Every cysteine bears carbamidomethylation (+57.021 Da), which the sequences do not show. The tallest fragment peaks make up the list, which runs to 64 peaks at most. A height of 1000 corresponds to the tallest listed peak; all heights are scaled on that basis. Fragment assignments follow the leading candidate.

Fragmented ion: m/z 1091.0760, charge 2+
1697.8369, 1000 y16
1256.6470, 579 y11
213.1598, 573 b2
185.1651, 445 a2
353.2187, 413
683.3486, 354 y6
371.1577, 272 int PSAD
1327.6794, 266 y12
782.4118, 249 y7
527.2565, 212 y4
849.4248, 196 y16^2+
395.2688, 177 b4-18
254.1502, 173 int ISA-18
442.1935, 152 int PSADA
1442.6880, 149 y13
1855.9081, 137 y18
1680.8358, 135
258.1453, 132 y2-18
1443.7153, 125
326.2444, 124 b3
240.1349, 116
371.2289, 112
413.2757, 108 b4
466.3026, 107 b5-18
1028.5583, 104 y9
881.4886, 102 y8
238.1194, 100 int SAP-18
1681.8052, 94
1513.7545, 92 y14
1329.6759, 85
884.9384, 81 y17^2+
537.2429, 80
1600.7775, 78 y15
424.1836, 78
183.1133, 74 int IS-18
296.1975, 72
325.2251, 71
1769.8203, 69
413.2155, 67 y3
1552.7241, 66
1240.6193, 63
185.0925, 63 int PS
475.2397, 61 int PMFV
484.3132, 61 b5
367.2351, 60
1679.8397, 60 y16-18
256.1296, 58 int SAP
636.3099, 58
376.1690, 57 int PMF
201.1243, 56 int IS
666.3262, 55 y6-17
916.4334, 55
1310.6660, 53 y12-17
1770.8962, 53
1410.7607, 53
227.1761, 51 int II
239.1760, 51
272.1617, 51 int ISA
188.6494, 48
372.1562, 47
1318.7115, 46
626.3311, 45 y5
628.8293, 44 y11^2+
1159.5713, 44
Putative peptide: VIISAPSADAPMFVVGVNHEK (99%)
Modifications: none
Monoisotopic mass: 2180.1300 Da
Matched intensity: 77%
Bond coverage: 16 of 20
Order not fixed by the main ion series: V1-I2, P11-M12, H19-K21

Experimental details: Peptides were produced with trypsin as the protease. Acquired with HCD fragmentation.